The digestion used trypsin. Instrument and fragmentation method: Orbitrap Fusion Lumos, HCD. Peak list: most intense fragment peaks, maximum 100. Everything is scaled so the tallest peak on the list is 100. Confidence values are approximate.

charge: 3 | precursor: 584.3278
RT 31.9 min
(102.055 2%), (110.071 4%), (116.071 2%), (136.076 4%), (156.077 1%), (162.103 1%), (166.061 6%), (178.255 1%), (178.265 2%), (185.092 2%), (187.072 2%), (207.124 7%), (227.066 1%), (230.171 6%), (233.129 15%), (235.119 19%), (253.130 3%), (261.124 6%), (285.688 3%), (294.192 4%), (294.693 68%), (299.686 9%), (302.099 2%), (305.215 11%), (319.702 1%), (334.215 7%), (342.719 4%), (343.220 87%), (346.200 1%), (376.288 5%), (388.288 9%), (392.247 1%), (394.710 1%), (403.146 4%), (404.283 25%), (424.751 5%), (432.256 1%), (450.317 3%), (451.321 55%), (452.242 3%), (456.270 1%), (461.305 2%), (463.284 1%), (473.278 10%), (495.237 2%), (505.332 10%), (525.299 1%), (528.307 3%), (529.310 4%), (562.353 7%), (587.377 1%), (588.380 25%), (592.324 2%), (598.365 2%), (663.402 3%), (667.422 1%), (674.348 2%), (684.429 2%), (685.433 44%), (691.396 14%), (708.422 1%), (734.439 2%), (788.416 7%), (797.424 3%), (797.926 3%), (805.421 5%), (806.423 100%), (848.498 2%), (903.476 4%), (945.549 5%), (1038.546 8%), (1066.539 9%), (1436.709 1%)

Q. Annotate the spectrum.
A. 451.321 (y1) | 588.380 (y2) | 294.693 (y2²⁺) | 685.433 (y3) | 343.220 (y3²⁺) | 848.498 (y4) | 424.751 (y4²⁺) | 945.549 (y5) | 473.278 (y5²⁺) | 674.348 (y9²⁺) | 404.283 (b1) | 505.332 (b2) | 562.353 (b3) | 691.396 (b4) | 806.423 (b5) | 903.476 (b6) | 1066.539 (b7) | 667.422 (y3-H2O) | 788.416 (b5-H2O) | 376.288 (a1) | 663.402 (a4) | 1038.546 (a7) | 187.072 (internal GE) | 207.124 (internal PH-CO) | 233.129 (internal PY-CO) | 235.119 (internal PH) | 261.124 (internal PY) | 302.099 (internal GED) | 403.146 (internal TGED) | 495.237 (internal PYPH) | 102.055 (imm(E)) | 110.071 (imm(H)) | 136.076 (imm(Y)) | 305.215 (cleaved tag)

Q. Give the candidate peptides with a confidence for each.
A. [TMTpro]-VTGEDPYPHK[TMTpro]
Assignment confidence: very high

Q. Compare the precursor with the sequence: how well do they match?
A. With a calculated m/z of 584.3255, the error comes to +3.9 ppm.

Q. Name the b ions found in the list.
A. b1, b2, b3, b4, b5, b6 and b7.